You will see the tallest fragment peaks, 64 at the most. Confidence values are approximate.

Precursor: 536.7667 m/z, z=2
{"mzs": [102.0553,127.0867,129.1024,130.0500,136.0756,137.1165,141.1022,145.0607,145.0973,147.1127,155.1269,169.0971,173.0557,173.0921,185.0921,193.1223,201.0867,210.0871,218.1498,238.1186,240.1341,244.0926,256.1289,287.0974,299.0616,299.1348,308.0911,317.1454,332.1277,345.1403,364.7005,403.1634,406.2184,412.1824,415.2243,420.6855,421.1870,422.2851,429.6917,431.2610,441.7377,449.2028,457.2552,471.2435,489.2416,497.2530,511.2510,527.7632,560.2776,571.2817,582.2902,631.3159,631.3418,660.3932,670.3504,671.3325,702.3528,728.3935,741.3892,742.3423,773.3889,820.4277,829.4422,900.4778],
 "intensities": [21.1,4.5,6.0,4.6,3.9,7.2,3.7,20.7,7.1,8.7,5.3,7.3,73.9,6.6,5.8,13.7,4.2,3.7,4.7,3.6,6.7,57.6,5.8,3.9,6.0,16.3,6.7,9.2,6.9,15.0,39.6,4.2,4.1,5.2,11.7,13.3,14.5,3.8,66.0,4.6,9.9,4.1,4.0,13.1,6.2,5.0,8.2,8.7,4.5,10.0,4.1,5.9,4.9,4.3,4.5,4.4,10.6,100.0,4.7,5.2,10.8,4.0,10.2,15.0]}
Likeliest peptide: (+43.01)-EATPAENVAK, 99%
Molecular formula: C44H73N13O18; Monoisotopic mass: 1071.5197 Da; Species: Homo sapiens; Observed mass: 1071.519 Da; Residues the ladder does not order: A5-E6, N7-V8
Fragment assignments:
  728.3935 y7
  173.0557 b1
  244.0926 b2
  364.7005 y7++
  102.0553 immonium E
  145.0607 a1
  345.1403 b3
  900.4778 y9
  415.2243 y8++
  829.4422 y8
  441.7377 y9-H2O++
  317.1454 a3
  527.7632 precursor-H2O++
  147.1127 y1
  511.2510 internal-PAENV
  169.0971 internal-PA
  145.0973 internal-AT-CO
  173.0921 internal-AT
  129.1024 y1-H2O
  412.1824 internal-PAEN
  631.3418 y6
  218.1498 y2
  431.2610 y4
  201.0867 internal-AE
  406.2184 y8-H2O++
  582.2902 internal-PAENVA
  141.1022 internal-PA-CO

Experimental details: organism=Homo sapiens. Sample details: material: cells; strain: 143B.TK- and its rho0 derivative (mixed); method: SILAC labelling, Q Exactive; silac mix: rho0 cells versus parental 143B.TK- cells. The peptides come from proteins digested with trypsin. Fragmentation = HCD.